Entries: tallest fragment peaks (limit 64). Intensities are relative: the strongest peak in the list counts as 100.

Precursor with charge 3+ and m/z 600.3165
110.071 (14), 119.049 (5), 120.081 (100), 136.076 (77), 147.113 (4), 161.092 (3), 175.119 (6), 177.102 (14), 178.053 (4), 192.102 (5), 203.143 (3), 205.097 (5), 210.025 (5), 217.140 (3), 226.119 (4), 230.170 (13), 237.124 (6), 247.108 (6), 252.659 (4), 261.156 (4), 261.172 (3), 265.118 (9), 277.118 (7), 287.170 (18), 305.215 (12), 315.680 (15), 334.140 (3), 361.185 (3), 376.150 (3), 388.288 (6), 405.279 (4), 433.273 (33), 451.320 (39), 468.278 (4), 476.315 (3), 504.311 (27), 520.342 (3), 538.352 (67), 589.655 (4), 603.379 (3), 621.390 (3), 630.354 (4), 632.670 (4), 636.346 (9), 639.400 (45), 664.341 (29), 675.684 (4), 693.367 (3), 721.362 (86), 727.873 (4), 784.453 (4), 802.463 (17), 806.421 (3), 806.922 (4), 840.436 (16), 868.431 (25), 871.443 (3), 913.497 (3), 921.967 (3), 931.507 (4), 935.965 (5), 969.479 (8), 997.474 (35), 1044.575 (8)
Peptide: [TMTpro]-QAC[Carbamidomethyl]GFEYTSK[TMTpro]
P(correct): 0.99
Alternative assignments: nothing close
PTMs: a TMTpro tag on the N-terminus, carbamidomethylation on C3 and a TMTpro tag on K10 | Chemical formula: C67[13C]14H125N15[15N]4O24S | Theoretical neutral mass: 1797.9217 Da | Matched intensity: 80% | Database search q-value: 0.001 | Precursor neutral mass: 1797.928 Da | Order not shown by the fragments: none
Peak annotations:
110.071 14 ?
119.049 5 ?
120.081 100 imm F
136.076 77 imm Y
147.113 4 ?
161.092 3 ?
175.119 6 ?
177.102 14 internal GF-CO
178.053 4 ?
192.102 5 ?
203.143 3 ?
205.097 5 internal GF
210.025 5 ?
217.140 3 ?
226.119 4 ?
230.170 13 ?
237.124 6 internal YT-CO
247.108 6 internal YT-H2O
252.659 4 ?
261.156 4 ?
261.172 3 ?
265.118 9 internal YT
277.118 7 internal FE
287.170 18 ?
305.215 12 whole tag
315.680 15 ?
334.140 3 internal GFE
361.185 3 ?
376.150 3 ?
388.288 6 ?
405.279 4 a1
433.273 33 b1
451.320 39 y1
468.278 4 ?
476.315 3 a2
504.311 27 b2
520.342 3 y2-H2O
538.352 67 y2
589.655 4 ?
603.379 3 ?
621.390 3 y3-H2O
630.354 4 ?
632.670 4 ?
636.346 9 a3
639.400 45 y3
664.341 29 b3
675.684 4 ?
693.367 3 a4
721.362 86 b4
727.873 4 ?
784.453 4 y4-H2O
802.463 17 y4
806.421 3 ?
806.922 4 ?
840.436 16 a5
868.431 25 b5
871.443 3 ?
913.497 3 y5-H2O
921.967 3 ?
931.507 4 y5
935.965 5 ?
969.479 8 a6
997.474 35 b6
1044.575 8 ?

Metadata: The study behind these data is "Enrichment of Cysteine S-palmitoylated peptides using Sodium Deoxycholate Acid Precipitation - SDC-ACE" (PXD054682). The study covers Acyrthosiphon pisum and Mus musculus. Experimental condition: material: tissue membrane protein fraction (pooled TMT mix of six tissues); tmt channels: kidney, heart, brain, liver, brown adipose tissue, white adipose tissue (2 replicates each), tissue mixture; extract: SDC-ACE enriched de-palmitoylated peptides; method: TMTpro labelling, high pH RP fractionation, Orbitrap Exploris 480, HCD; fraction: high pH fraction 05. The digesting enzyme was trypsin. Fragmentation was carried out by HCD.